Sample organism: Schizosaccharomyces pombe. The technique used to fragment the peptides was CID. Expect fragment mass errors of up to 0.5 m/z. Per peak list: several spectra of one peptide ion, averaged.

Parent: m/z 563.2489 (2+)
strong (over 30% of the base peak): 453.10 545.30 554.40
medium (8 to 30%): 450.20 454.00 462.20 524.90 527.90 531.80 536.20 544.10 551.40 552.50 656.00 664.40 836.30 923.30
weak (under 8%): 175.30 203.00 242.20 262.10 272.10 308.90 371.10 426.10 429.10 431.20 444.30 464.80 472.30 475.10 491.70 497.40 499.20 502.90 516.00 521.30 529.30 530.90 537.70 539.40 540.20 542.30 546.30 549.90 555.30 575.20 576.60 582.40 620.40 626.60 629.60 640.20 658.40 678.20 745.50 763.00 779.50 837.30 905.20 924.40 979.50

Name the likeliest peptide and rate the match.
1) DSSGDLTSTDK [0.99]

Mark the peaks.
b2 at 203.00, b3-H2O at 272.10, b5-H2O at 444.30, y4 at 450.20, b5 at 462.20, y5 at 551.40, y5 13C at 552.50, parent-H2O++ at 554.40, b6 at 575.20, b7-H2O at 658.40, y6 at 664.40, y7 at 779.50, y8 at 836.30, y8 13C at 837.30, y9 at 923.30, y9 13C at 924.40, b10 at 979.50

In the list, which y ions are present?
y4, y5, y6, y7, y8 and y9.

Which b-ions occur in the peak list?
b2, b5, b6 and b10.